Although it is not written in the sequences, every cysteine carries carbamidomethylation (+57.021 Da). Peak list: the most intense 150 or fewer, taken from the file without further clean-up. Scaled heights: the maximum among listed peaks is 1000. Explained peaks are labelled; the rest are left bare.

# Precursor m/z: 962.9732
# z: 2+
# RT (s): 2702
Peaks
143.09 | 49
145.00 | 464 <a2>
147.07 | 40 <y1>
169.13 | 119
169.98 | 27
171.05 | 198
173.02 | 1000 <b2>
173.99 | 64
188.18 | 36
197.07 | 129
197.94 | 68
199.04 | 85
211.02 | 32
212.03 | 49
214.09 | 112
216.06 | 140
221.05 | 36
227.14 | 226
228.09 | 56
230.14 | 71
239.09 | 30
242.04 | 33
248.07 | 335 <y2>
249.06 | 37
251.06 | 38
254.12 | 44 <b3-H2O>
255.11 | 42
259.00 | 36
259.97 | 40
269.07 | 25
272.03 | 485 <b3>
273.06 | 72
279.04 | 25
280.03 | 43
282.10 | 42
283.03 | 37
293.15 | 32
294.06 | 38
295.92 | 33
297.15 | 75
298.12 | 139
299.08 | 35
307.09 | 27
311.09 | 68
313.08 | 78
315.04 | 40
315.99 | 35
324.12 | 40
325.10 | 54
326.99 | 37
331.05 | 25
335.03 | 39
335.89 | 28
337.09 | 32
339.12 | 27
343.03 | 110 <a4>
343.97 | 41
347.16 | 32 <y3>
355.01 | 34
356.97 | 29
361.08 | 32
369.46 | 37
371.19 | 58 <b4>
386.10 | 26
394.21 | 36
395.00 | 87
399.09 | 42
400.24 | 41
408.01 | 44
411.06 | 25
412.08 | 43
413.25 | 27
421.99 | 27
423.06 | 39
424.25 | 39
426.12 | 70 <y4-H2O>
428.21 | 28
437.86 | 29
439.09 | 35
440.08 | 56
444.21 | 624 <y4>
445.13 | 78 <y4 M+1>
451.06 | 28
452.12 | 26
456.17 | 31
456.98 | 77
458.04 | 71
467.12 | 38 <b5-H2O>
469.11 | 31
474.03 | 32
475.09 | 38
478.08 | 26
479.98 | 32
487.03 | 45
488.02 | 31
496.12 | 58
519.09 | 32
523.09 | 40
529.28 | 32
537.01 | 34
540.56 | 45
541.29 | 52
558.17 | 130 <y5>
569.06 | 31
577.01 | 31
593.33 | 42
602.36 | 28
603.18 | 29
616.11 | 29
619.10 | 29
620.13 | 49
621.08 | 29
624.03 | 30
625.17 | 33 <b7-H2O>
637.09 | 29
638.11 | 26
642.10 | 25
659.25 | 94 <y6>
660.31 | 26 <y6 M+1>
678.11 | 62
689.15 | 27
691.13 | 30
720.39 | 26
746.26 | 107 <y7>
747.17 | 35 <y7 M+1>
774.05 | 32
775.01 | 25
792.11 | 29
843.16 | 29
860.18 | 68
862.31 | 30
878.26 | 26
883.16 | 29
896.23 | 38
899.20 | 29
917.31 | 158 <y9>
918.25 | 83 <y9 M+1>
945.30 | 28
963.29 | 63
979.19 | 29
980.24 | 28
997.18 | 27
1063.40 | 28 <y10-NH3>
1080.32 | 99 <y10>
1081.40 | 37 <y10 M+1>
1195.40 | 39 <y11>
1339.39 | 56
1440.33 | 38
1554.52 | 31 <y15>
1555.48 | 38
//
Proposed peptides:
1) TAVVNTGSDYGNSTNPVTK (99%)
Modified residues: none; Elemental formula: C80H129N23O32; Calculated mass: 1923.9174 Da; Precursor mass error: +7.5 ppm; Backbone bonds with an ion: 13 of 18; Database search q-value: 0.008; Neutral mass: 1923.932 Da; Peptide ends: one end was not made by the enzyme; Order not shown by the fragments: T1-A2, N5-S8, G11-N12

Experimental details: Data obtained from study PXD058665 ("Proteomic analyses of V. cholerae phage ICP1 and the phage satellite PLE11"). The study's record names Vibrio cholerae O1 biovar El Tor str. N16961 and Vibrio phage ICP1_2006_E. The sample: strain: ICP1_2006_Dha_E deltaCRISPR deltacas2-3; material: purified ICP1 virions; genotype: PLE-negative host; treatment: infection with ICP1_2006_Dha_E deltaCRISPR deltacas2-3 at MOI 2.5. Digestion: trypsin. Fragmentation was carried out by HCD, with Orbitrap Fusion Lumos as the instrument. MS2 resolution: low (0.5 m/z tolerance).